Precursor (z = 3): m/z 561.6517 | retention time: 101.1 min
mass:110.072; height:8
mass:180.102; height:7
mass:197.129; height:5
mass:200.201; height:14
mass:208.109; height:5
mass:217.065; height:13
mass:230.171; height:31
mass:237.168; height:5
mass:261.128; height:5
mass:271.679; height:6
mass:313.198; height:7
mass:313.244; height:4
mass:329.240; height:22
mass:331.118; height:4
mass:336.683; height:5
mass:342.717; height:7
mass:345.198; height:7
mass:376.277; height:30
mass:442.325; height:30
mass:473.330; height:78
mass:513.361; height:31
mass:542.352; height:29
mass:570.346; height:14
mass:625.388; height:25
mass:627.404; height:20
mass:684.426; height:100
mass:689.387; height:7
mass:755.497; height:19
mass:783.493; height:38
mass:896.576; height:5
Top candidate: [+229.1629]-VLANGVLM[+15.9949]S[+79.9663]PK[+229.1629] (prob. 99%)
Chemical formula: C66[13C]8H130N15[15N]2O22PS | Theoretical neutral mass: 1681.9244 Da | Protein match: Serine/threonine-protein kinase LMTK3 (Lmtk3, Q5XJV6) | Location: 969-979 | Taxon: Mus musculus | Neutral mass: 1681.933 Da | Order not shown by the fragments: M8-S9
Peak labels: y1 +K[+229.1629] at 376.277 | y2 +P at 473.330 | y2(2+) at 237.168 | b1 +[+229.1629]-V at 329.240 | b2 +L at 442.325 | b3 +A at 513.361 | b4 +N at 627.404 | b5 +G at 684.426 | b6 +V at 783.493 | b7 +L at 896.576 | y3-H3PO4 at 542.352 | y3-H3PO4(2+) at 271.679 | y4-H3PO4 at 689.387 | y4-H3PO4(2+) at 345.198 | a6 at 755.497 | internal LM[+15.9949] at 261.128 | intact tag at 230.171

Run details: The sample analysed here came from Mus musculus. Experimental condition: method: TMT labelled, phosphopeptide enrichment, LC-MS/MS. Proteins were proteolysed with trypsin. MS2 fragmentation method: HCD.